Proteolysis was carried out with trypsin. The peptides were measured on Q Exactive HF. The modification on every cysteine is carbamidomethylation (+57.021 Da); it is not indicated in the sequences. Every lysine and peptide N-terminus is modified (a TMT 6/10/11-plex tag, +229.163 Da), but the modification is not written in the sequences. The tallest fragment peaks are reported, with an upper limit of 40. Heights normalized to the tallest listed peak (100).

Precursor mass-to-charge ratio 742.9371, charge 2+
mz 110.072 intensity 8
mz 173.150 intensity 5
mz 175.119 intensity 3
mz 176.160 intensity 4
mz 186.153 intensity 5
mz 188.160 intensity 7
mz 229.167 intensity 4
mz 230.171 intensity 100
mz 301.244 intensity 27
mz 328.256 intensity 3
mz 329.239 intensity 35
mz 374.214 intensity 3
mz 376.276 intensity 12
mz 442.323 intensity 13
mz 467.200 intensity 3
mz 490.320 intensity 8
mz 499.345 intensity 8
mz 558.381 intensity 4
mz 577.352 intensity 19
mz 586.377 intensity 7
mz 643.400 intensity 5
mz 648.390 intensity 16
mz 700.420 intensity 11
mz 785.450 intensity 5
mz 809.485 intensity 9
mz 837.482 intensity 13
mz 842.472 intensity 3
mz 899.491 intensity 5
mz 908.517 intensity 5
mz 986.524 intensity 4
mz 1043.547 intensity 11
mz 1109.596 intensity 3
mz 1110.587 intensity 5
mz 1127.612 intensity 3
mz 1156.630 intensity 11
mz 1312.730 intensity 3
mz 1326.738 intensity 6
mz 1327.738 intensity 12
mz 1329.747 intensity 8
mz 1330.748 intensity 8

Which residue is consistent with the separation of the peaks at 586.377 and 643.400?
Gap: 57.023 | Match: glycine (G) | Residue mass: 57.021

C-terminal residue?
It is lysine (K).

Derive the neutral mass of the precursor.
Neutral mass: 1483.860 Da; formula: (m/z − 1.00728) × 2.

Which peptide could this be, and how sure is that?
VLGSGGHASNK (0.99)

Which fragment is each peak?
110.072: Imm-H, 230.171: intact tag, 301.244: a1, 329.239: b1, 376.276: y1, 442.323: b2, 490.320: y2, 499.345: b3, 558.381: a4, 577.352: y3, 586.377: b4, 643.400: b5, 648.390: y4, 700.420: b6, 785.450: y5, 809.485: a7, 837.482: b7, 842.472: y6, 899.491: y7, 908.517: b8, 986.524: y8, 1043.547: y9, 1109.596: b10, 1156.630: y10

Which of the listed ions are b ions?
b1, b2, b3, b4, b5, b6, b7, b8 and b10.